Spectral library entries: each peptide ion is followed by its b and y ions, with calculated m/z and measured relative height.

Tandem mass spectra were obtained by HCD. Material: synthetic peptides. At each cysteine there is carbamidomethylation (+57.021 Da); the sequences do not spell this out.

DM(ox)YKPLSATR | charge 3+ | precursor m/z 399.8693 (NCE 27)
175.12[8] <y1>
217.62[4] <y4^2>
263.07[17] <b2>
276.17[15] <y2>
277.62[2] <b4^2>
322.69[15] <y6^2>
326.14[2] <b5^2>
347.20[31] <y3>
386.74[9] <y7^2>
426.13[6] <b3>
434.24[100] <y4>
468.27[7] <y8^2>
541.79[3] <y9^2>
547.32[13] <y5>
554.23[3] <b4>
644.37[67] <y6>
651.28[4] <b5>
764.36[2] <b6>

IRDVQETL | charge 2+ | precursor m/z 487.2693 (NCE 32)
132.10[40] <y1>
233.15[39] <y2>
270.19[5] <b2>
306.68[12] <b5^2>
362.19[2] <y3>
371.20[5] <b6^2>
385.22[17] <b3>
421.72[6] <b7^2>
484.29[36] <b4>
612.35[77] <b5>
741.39[100] <b6>
842.44[31] <b7>
860.45[2] <y7>

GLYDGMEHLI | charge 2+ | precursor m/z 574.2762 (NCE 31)
132.10[9] <y1>
171.11[32] <b2>
245.19[9] <y2>
334.18[6] <b3>
382.24[47] <y3>
489.22[13] <y8^2>
511.29[16] <y4>
642.33[5] <y5>
699.35[83] <y6>
814.38[100] <y7>
977.44[73] <y8>

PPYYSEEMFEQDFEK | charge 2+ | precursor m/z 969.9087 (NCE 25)
147.11[50] <y1>
423.22[100] <y3>
921.38[100] <y14^2>
1273.51[50] <b10>
1516.59[50] <b12>

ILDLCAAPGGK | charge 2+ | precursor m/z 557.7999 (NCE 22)
204.13[1] <y2>
227.18[50] <b2>
261.16[2] <y3>
330.66[2] <y7^2>
342.20[36] <b3>
358.21[35] <y4>
387.20[3] <y8^2>
429.25[12] <y5>
444.72[6] <y9^2>
455.29[9] <b4>
500.28[18] <y6>
501.26[13] <y10^2>
615.32[5] <b5>
660.31[41] <y7>
686.35[4] <b6>
757.39[9] <b7>
773.40[20] <y8>
888.42[100] <y9>
1001.51[12] <y10>